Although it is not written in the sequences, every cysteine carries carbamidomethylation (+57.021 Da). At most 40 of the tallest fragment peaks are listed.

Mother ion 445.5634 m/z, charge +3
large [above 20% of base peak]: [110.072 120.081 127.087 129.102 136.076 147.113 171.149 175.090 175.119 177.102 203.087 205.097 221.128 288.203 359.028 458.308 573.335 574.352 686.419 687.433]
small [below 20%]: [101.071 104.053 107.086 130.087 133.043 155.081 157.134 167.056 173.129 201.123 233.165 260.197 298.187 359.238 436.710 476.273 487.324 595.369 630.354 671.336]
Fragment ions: 147.113: y1; 260.197: y2; 129.102: y1-H2O; 130.087: y1-NH3; 171.149: a2; 110.072: H immonium; 120.081: F immonium
Best hit: VVTFNDHDFLK
Est. probability: 60%
Lower-ranked matches: ITMPRDGSDTIK selected as M+1 [10%]
The evidence is split between these peptides.

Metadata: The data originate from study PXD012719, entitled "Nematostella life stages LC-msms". The sample was taken from Nematostella vectensis. The peptides result from digestion with trypsin. Fragment spectra were generated by HCD and measured on Q Exactive.